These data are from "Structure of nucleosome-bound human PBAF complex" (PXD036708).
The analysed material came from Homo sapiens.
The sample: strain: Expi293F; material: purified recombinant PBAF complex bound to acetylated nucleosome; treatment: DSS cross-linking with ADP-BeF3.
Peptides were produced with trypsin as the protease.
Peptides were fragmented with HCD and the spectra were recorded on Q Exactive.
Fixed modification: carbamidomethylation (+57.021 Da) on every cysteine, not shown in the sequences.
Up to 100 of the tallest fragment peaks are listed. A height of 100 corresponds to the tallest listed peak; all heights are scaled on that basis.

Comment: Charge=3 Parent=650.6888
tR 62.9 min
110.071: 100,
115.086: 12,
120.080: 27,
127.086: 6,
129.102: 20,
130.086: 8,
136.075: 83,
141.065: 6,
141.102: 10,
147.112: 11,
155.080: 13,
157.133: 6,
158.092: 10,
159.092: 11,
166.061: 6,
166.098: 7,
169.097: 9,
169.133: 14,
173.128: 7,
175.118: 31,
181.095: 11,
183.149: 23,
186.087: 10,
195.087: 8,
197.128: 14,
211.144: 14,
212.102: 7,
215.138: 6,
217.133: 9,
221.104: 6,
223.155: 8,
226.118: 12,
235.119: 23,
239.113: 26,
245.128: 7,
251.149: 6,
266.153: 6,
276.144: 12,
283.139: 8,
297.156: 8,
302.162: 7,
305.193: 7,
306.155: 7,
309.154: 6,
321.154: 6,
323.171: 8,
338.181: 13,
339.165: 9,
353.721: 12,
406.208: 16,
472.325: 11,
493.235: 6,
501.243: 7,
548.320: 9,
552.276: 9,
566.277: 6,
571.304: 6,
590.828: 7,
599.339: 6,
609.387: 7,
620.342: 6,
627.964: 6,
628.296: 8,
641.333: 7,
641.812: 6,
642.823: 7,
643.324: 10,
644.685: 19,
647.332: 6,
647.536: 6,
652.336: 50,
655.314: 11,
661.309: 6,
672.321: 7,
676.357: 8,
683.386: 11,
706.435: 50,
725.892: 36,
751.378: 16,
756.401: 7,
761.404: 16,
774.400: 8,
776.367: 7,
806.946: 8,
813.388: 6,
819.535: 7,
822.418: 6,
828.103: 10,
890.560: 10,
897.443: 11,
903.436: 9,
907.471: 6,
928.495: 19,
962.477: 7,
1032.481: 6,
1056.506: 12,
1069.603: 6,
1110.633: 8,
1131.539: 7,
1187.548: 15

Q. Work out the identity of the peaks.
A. 110.071: immonium H; 136.075: immonium Y; 158.092: y1-NH3; 175.118: y1; 221.104: b2-H2O; 239.113: b2; 305.193: y5^2; 306.155: internal PHA; 338.181: b3; 353.721: y6^2; 472.325: y4; 548.320: b5; 566.277: b10^2; 609.387: y5; 620.342: y11^2; 644.685: precursor-H2O^3; 706.435: y6; 806.946: y14^2; 822.418: b7-H2O; 890.560: y8; 897.443: b8; 1110.633: y10; 1131.539: b10

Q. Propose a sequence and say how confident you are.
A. {"HTVPIYEGYALPHAILR": 0.99}

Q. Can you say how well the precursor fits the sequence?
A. Using the theoretical m/z of 650.6914, one obtains an error of -4.0 ppm.

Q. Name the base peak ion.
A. Ion immonium H is the peak at m/z 110.071: the immonium ion of histidine.

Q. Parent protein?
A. Actin, cytoplasmic 2 (ACTG1, P63261), residues 161 to 177; it is shared, with other genes numbering 1.

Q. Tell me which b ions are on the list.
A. b2, b3, b5, b8 and b10.